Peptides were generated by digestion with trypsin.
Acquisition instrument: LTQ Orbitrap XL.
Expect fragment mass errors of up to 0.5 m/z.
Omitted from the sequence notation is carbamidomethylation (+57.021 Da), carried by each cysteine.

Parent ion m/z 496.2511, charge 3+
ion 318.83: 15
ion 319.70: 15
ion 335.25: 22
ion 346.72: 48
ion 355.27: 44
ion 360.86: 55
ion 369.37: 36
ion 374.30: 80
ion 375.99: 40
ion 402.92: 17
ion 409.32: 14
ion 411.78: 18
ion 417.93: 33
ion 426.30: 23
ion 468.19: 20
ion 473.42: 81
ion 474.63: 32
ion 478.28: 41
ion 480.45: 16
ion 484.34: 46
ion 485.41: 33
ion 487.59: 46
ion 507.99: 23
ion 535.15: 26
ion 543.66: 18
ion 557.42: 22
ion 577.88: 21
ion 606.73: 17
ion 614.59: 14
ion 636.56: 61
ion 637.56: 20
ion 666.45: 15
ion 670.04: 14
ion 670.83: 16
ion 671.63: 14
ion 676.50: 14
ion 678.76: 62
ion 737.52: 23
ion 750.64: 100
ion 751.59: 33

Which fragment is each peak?
| m/z | ion |
|---|---|
| 577.88 | y10++ |
| 487.59 | b9++ |
| 606.73 | b11++ +TH |
| 670.83 | b12++ +K |

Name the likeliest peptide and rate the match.
#1 AFNQSSTHTTHKK (confident, 99%)

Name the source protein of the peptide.
Zinc finger protein 486 (ZNF486, Q96H40), residues 190 to 202.

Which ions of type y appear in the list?
y10.

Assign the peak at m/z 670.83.
m/z 670.83 is labelled b12++, which refers to the first 12 residues (AFNQSSTHTTHK), charge 2+.